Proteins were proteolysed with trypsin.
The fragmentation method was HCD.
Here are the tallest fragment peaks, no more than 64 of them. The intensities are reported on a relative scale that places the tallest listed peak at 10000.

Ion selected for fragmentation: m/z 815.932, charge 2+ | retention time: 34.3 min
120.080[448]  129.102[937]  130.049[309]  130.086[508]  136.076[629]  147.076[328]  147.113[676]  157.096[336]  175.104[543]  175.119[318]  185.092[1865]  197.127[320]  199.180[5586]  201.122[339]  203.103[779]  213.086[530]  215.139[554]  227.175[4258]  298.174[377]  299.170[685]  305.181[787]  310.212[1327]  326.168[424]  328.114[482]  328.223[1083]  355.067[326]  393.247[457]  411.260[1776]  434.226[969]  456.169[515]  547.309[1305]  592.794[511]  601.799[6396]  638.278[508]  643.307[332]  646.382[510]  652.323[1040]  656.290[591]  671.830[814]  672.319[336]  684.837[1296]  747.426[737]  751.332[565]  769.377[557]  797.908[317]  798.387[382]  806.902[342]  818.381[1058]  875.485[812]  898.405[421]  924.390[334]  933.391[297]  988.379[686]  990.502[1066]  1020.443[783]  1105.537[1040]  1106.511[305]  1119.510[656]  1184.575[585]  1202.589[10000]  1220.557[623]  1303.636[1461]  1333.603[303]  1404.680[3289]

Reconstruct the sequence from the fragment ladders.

The precursor m/z of 815.932 at charge 2+ translates to a neutral mass of 1629.849 Da.

With water plus a proton (19.018) as the starting point, the y ladder from the C-terminus reads:
y1 147.113: +128.095 = K
y3 305.181: +158.068 = possibly A + S, or G + T (order not shown)
y4 434.226: +129.045 = E
y5 547.309: +113.083 = L/I
y6 646.382: +99.073 = V
y7 747.426: +101.044 = T
y8 875.485: +128.059 = Q
y9 990.502: +115.017 = D
y10 1105.537: +115.035 = D
y11 1202.589: +97.052 = P
y12 1303.636: +101.047 = T
y13 1404.680: +101.044 = T
The last y ion falls 226.18 short of MH+, which corresponds to possibly L/I + L/I

Take a proton (1.007) as the start and read the b series from the N-terminus:
b2 227.175: +226.168 = possibly L/I + L/I
b3 328.223: +101.048 = T

The steps fix [226.168]TTPDDQTVLE[158.068]K, where a mass stands for residues that they leave open. L = Leu or Ile.

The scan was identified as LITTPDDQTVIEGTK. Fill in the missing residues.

226.168: LI, 226.168 by calculation
158.068: GT, 158.069 by calculation
Total: 1629.846 Da calculated, 1629.849 Da from the precursor.

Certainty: firm
Annotated peaks:
m/z 1202.589: y11
m/z 601.799: y11++
m/z 199.180: a2
m/z 227.175: b2
m/z 1404.680: y13
m/z 185.092: internal PD-CO
m/z 411.260: b4-H2O
m/z 1303.636: y12
m/z 310.212: b3-H2O
m/z 547.309: y5
m/z 328.223: b3
m/z 990.502: y9
m/z 652.323: y12++
m/z 1105.537: y10
m/z 434.226: y4
m/z 129.102: y1-H2O
m/z 875.485: y8
m/z 305.181: y3
m/z 203.103: internal TT
m/z 747.426: y7
m/z 147.113: y1
m/z 656.290: internal PDDQTV
m/z 1184.575: y11-H2O
m/z 215.139: internal IT
m/z 213.086: internal PD
m/z 456.169: internal PDDQ
m/z 592.794: y11-H2O++
m/z 646.382: y6
m/z 130.086: y1-NH3
m/z 328.114: internal PDD
m/z 201.122: internal TV
m/z 197.127: internal IT-H2O